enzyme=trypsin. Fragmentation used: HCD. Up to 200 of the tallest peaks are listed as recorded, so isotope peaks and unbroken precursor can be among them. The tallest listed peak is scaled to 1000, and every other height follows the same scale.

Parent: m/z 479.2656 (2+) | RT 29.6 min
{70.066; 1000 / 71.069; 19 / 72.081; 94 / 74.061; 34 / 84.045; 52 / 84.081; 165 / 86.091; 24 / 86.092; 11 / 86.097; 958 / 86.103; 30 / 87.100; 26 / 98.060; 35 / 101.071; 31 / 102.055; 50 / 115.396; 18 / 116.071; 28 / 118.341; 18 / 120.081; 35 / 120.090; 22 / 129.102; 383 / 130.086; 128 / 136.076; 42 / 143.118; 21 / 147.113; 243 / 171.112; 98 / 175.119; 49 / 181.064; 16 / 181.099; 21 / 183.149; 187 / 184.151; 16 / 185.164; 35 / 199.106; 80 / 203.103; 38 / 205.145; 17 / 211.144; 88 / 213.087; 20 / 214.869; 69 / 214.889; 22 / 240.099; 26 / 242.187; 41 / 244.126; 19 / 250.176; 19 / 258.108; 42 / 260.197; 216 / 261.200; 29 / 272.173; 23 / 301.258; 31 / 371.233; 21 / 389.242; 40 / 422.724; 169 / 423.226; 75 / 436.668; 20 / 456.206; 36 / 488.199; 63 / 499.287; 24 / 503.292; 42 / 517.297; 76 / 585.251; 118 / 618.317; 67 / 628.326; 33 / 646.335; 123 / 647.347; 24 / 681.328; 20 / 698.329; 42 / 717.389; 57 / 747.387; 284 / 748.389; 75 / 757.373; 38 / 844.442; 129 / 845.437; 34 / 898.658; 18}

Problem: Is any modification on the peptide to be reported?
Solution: No, none to report.

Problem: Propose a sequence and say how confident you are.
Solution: LPTEQEIK
Conf.: very strong
Not ruled out: none in contention

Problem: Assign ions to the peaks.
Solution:
70.066,imm P
86.097,imm L/I
129.102,y1-H2O
747.387,y6
147.113,y1
260.197,y2
183.149,a2
422.724,y7^2+
84.081,imm K-NH3
844.442,y7
130.086,y1-NH3
646.335,y5
585.251,internal PTEQE
171.112,internal PT-CO
211.144,b2
199.106,internal PT
517.297,y4
423.226,y7^2+ iso1
748.389,y6 iso1
488.199,internal TEQE
84.045,imm E-H2O
102.055,imm E
698.329,b6
258.108,internal EQ
242.187,y2-H2O
389.242,y3
456.206,internal PTEQ
74.061,imm T
628.326,y5-H2O
101.071,imm Q
261.200,y2 iso1
87.100,imm L/I iso1
240.099,internal EQ-H2O
499.287,y4-H2O
181.099,internal PT-H2O
71.069,imm P iso1
184.151,a2 iso1

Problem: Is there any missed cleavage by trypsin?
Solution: The peptide contains none.

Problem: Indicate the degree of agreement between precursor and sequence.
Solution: The error is -1.3 ppm, given a calculated m/z of 479.2662.